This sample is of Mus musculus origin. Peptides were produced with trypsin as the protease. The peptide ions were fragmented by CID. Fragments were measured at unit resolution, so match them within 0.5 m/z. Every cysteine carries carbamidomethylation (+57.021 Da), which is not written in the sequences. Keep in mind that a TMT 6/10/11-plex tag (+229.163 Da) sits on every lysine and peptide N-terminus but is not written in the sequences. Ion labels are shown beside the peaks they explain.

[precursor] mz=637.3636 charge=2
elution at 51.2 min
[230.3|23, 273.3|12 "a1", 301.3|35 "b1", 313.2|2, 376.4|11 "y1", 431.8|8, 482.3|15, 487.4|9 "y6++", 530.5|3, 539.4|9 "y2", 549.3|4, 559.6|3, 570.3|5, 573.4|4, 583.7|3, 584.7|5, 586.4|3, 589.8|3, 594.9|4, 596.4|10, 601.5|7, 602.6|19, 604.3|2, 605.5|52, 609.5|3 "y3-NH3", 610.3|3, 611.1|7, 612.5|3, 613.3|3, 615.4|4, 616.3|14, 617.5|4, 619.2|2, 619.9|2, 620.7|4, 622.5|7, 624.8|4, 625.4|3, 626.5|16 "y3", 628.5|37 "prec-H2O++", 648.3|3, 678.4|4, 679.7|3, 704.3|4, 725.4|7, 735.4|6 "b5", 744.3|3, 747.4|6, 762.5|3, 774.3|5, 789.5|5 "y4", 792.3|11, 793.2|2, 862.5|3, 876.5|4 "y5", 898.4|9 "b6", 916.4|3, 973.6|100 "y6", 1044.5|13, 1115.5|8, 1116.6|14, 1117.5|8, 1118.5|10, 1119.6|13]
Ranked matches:
#1 APSYSYK (prob. 99%)
Formula: C54[13C]8H94N10[15N]2O16
Calculated mass: 1272.7120 Da
Error: +0.5 ppm
Explained intensity: 42%
Bonds covered: 6 of 6
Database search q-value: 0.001
Protein match: Guanine nucleotide exchange factor DBS (Mcf2l, Q64096)
Residues: 886-892
Protein's organism: Mus musculus